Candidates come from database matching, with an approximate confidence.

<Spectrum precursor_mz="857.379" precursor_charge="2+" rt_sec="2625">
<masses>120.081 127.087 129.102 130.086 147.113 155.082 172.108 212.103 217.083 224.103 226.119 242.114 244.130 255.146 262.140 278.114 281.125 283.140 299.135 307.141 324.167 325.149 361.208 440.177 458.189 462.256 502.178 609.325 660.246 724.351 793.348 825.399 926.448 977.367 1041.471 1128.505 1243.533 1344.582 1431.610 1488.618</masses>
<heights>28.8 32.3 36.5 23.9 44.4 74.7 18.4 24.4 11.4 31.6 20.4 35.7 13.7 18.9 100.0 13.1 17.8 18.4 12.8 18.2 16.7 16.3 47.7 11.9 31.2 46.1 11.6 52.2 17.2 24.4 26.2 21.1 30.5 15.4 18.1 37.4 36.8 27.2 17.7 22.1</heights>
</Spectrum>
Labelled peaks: 147.113 y1, 262.140 y2, 361.208 y3, 462.256 y4, 609.325 y5, 724.351 y6, 825.399 y7, 926.448 y8, 1041.471 y9, 1128.505 y10, 1243.533 y11, 1344.582 y12, 1431.610 y13, 793.348 y15^2+, 226.119 b3, 283.140 b4, 129.102 y1-H2O, 130.086 y1-NH3, 244.130 y2-H2O, 255.146 a4, 127.087 int(GP-CO), 155.082 int(GP), 212.103 int(GPG), 217.083 int(TD), 224.103 int(PGS-H2O), 242.114 int(PGS), 299.135 int(GPGS), 458.189 int(PGSTD), 120.081 F immonium
Best candidate: AGPGSTDSDTTDFTVDK (prob. 0.99)
Modified residues: none; Molecular formula: C70H108N18O32; Bond coverage: 15 of 16; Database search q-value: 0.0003; Order not fixed by the main ion series: A1-G2

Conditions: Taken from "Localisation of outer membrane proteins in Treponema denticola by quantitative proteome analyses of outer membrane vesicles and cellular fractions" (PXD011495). Sample source (organism): Treponema denticola ATCC 35405. Digestion enzyme: trypsin. Recorded with HCD fragmentation (instrument: Q Exactive).